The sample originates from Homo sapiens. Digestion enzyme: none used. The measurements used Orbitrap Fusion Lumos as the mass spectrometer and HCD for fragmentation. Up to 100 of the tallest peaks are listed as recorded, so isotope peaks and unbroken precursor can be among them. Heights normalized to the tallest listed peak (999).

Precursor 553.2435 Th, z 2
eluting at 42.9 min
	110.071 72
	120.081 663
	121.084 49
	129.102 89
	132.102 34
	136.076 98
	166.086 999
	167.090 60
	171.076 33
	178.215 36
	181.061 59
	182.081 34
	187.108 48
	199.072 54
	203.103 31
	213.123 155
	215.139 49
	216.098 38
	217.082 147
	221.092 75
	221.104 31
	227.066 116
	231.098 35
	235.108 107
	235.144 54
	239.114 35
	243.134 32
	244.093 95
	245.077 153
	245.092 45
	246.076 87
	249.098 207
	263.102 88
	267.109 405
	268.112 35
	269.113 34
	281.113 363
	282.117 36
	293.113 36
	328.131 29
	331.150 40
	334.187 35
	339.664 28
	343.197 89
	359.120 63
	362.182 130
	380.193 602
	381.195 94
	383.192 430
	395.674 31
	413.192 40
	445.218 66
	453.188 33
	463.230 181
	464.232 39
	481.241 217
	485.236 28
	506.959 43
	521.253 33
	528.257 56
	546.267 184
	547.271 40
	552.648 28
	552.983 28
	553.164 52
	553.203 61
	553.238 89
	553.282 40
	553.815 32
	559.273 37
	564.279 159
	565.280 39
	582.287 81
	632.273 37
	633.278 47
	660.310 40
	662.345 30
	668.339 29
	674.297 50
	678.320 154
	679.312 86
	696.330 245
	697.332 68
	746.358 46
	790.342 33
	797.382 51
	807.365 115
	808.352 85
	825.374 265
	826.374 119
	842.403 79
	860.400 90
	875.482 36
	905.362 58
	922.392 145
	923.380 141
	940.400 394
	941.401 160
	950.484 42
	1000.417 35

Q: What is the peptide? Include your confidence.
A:
- EHITTNEDF, probability 99%

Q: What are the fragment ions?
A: 110.071 is imm. H | 120.081 is imm. F | 121.084 is imm. F 13C | 166.086 is y1 | 167.090 is y1 13C | 203.103 is int(TT) | 215.139 is int(IT) | 216.098 is int(TN) | 217.082 is int(ED-CO) | 227.066 is int(ED-H2O) | 239.114 is a2 | 244.093 is int(NE) | 245.077 is int(ED) | 249.098 is b2-H2O | 263.102 is y2-H2O | 267.109 is b2 | 268.112 is b2 13C | 281.113 is y2 | 282.117 is y2 13C | 339.664 is b6-H2O²⁺ | 359.120 is int(NED) | 362.182 is b3-H2O | 380.193 is b3 | 381.195 is b3 13C | 413.192 is b7²⁺ | 463.230 is b4-H2O | 464.232 is b4-H2O 13C | 481.241 is b4 | 564.279 is b5-H2O | 565.280 is b5-H2O 13C | 582.287 is b5 | 668.339 is a6 | 678.320 is b6-H2O | 696.330 is b6 | 697.332 is b6 13C | 797.382 is a7 | 807.365 is b7-H2O | 808.352 is b7-NH3 | 825.374 is b7 | 826.374 is b7 13C | 922.392 is b8-H2O | 923.380 is b8-NH3 | 940.400 is b8 | 941.401 is b8 13C

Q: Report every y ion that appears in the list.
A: y1 and y2.